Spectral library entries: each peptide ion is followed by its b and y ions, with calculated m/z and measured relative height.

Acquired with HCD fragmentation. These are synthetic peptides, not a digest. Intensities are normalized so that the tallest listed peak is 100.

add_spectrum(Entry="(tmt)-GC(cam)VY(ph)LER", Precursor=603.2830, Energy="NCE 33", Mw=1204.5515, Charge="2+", peaks=[(175.119,100,"y1"),(287.192,11,"b1"),(304.162,6,"y2"),(417.246,4,"y3"),(447.222,10,"b2"),(546.291,30,"b3"),(660.275,6,"y4"),(759.344,5,"y5"),(789.320,29,"b4"),(902.404,22,"b5"),(919.374,5,"y6"),(1031.447,42,"b6")])

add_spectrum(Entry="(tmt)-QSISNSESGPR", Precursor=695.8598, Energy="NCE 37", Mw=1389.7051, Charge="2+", peaks=[(175.119,21,"y1"),(272.172,12,"y2"),(329.193,12,"y3"),(358.229,78,"b1"),(416.225,100,"y4"),(445.261,45,"b2"),(545.268,7,"y5"),(558.345,36,"b3"),(632.300,13,"y6"),(645.377,21,"b4"),(746.343,10,"y7"),(759.420,22,"b5"),(833.375,43,"y8"),(846.452,22,"b6"),(946.459,26,"y9"),(975.494,57,"b7"),(1033.491,84,"y10"),(1062.526,28,"b8"),(1119.548,25,"b9"),(1216.601,21,"b10")])

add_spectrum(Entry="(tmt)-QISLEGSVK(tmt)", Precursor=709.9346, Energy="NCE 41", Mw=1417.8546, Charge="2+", peaks=[(358.229,100,"b1"),(376.276,45,"y1"),(471.313,29,"b2"),(475.344,13,"y2"),(558.345,37,"b3"),(562.376,11,"y3"),(619.398,32,"y4"),(671.429,14,"b4"),(748.440,15,"y5"),(800.472,20,"b5"),(857.493,10,"b6"),(861.524,8,"y6"),(944.525,13,"b7"),(948.556,19,"y7"),(1043.593,4,"b8"),(1061.640,13,"y8")])

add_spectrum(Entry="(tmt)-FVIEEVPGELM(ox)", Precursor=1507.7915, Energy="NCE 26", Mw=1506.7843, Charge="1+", peaks=[(377.239,1,"b1"),(476.307,3,"b2"),(562.254,17,"y5"),(589.391,5,"b3"),(661.323,2,"y6"),(718.434,7,"b4"),(847.476,32,"b5"),(946.545,100,"b6"),(1043.597,2,"b7"),(1100.619,2,"b8"),(1229.661,12,"b9"),(1342.746,12,"b10")])

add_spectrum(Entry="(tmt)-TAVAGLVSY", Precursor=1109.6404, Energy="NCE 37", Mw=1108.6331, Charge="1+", peaks=[(182.081,1,"y1"),(269.113,2,"y2"),(331.218,32,"b1"),(402.255,83,"b2"),(501.323,67,"b3"),(572.361,44,"b4"),(629.382,100,"b5"),(742.466,43,"b6"),(841.534,11,"b7"),(928.567,2,"b8")])

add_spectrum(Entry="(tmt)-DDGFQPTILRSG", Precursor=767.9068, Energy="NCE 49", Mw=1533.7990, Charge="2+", peaks=[(163.071,4,"y2"),(319.172,13,"y3"),(345.197,55,"b1"),(432.257,8,"y4"),(460.224,73,"b2"),(517.246,100,"b3"),(545.341,5,"y5"),(664.314,64,"b4"),(743.441,7,"y7"),(792.373,44,"b5"),(990.473,3,"b7"),(1018.568,2,"y9"),(1075.589,9,"y10"),(1190.616,3,"y11")])

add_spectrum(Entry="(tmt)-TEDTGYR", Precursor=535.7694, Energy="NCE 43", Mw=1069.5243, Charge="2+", peaks=[(175.119,72,"y1"),(331.218,12,"b1"),(338.182,6,"y2"),(395.204,8,"y3"),(460.260,21,"b2"),(496.251,100,"y4"),(575.287,69,"b3"),(611.278,9,"y5"),(676.335,12,"b4"),(733.357,41,"b5"),(896.420,9,"b6")])

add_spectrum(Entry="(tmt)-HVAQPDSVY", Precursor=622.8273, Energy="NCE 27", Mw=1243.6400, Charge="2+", peaks=[(182.081,6,"y1"),(281.150,6,"y2"),(333.200,18,"b4(2+)"),(367.229,4,"b1"),(381.727,2,"b5(2+)"),(439.240,26,"b6(2+)"),(466.298,9,"b2"),(482.756,51,"b7(2+)"),(532.290,6,"b8(2+)"),(537.335,18,"b3"),(580.261,20,"y5"),(665.393,100,"b4"),(708.320,1,"y6"),(877.473,8,"b6"),(964.505,10,"b7"),(1063.573,3,"b8")])

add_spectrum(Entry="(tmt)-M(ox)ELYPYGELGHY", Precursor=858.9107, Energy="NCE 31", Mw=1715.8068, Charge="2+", peaks=[(319.140,70,"y2"),(376.162,45,"y3"),(377.206,5,"b1"),(489.246,22,"y4"),(506.248,13,"b2"),(618.288,5,"y5"),(619.332,32,"b3"),(675.310,15,"y6"),(768.374,14,"b11(2+)"),(782.396,100,"b4"),(838.373,4,"y7"),(879.448,3,"b5"),(935.426,40,"y8"),(1042.512,13,"b6"),(1098.489,7,"y9"),(1099.533,12,"b7"),(1211.573,4,"y10"),(1228.576,37,"b8"),(1340.616,4,"y11"),(1341.660,24,"b9"),(1398.681,42,"b10")])

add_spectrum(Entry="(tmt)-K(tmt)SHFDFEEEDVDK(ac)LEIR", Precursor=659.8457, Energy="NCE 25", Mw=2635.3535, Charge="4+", peaks=[(175.119,13,"y1"),(265.668,2,"y4(2+)"),(288.203,18,"y2"),(350.721,8,"y5(2+)"),(358.543,5,"b5(3+)"),(408.235,8,"y6(2+)"),(417.246,30,"y3"),(450.580,16,"b7(3+)"),(457.769,8,"y7(2+)"),(479.797,5,"b4(2+)"),(493.594,25,"b8(3+)"),(530.330,40,"y4"),(536.608,16,"b9(3+)"),(537.311,20,"b5(2+)"),(574.951,66,"b10(3+)"),(610.845,12,"b6(2+)"),(675.366,32,"b7(2+)"),(700.435,25,"y5"),(703.018,4,"b13(3+)"),(739.888,28,"b8(2+)"),(804.409,20,"b9(2+)"),(815.462,75,"y6"),(861.922,100,"b10(2+)"),(911.457,12,"b11(2+)"),(914.531,10,"y7"),(968.970,18,"b12(2+)"),(1029.557,13,"y8"),(1054.023,10,"b13(2+)"),(1158.600,5,"y9")])